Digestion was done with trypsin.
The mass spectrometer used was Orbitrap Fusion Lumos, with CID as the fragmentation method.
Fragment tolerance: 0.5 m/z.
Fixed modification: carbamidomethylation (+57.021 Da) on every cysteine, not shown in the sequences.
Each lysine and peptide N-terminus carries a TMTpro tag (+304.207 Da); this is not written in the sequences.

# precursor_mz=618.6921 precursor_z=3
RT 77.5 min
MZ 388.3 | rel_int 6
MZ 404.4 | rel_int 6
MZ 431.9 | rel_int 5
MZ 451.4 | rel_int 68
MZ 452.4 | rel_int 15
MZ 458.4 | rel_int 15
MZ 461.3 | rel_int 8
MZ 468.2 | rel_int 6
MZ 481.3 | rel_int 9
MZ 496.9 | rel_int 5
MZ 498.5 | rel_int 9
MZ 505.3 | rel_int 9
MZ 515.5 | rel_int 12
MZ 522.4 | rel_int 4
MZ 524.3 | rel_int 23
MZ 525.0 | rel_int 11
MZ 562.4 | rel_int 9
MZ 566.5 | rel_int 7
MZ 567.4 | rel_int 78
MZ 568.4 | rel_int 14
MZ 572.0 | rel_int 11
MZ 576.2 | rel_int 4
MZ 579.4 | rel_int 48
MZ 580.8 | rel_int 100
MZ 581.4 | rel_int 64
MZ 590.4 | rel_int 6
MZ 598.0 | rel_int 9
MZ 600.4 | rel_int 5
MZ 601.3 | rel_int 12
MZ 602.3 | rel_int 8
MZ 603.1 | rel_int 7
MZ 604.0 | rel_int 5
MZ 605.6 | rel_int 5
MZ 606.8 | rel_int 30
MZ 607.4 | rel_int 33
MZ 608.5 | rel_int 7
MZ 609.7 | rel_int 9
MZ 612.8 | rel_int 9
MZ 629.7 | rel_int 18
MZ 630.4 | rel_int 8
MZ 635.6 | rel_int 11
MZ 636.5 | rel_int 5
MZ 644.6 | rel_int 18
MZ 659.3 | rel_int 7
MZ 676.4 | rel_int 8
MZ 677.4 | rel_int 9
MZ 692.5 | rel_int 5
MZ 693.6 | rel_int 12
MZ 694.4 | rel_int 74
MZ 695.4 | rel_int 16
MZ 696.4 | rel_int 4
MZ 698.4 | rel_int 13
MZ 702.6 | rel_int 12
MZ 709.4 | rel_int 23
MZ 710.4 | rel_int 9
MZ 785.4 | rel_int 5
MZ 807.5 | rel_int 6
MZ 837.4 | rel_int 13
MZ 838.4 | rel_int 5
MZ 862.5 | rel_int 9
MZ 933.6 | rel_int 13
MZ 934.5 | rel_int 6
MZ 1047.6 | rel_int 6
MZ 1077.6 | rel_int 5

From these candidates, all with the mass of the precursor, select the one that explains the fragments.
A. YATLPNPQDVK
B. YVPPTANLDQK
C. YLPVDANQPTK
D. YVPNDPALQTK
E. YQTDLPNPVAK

It's B: YVPPTANLDQK. Ion types: b and y; matched: 4 for A, 14 for B, 6 for C, 6 for D and 6 for E.

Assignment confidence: 99%
Fragment annotation: b(8)++ = 580.8 | b(2)+ = 567.4 | y(3)+ = 694.4 | y(1)+ = 451.4 | y(2)+ = 579.4 | b(7)++ = 524.3 | y(9)++ = 644.6 | y(3)+ 13C = 695.4 | y(1)+ 13C = 452.4 | b(6)-H2O++ = 458.4 | b(2)+ 13C = 568.4 | b(6)+ = 933.6 | b(10)++ = 702.6 | b(7)-H2O++ = 515.5 | b(8)-H2O++ = 572.0 | y(3)-NH3+ = 677.4 | precursor-H2O+++ = 612.8 | y(2)-NH3+ = 562.4 | b(5)+ = 862.5 | y(3)-H2O+ = 676.4 | y(5)++ = 461.3 | b(6)+ 13C = 934.5 | y(4)++ = 404.4 | b(7)+ = 1047.6 | b(1)+ = 468.2 | y(4)+ = 807.5 | b(5)++ = 431.9 | y(6)++ = 496.9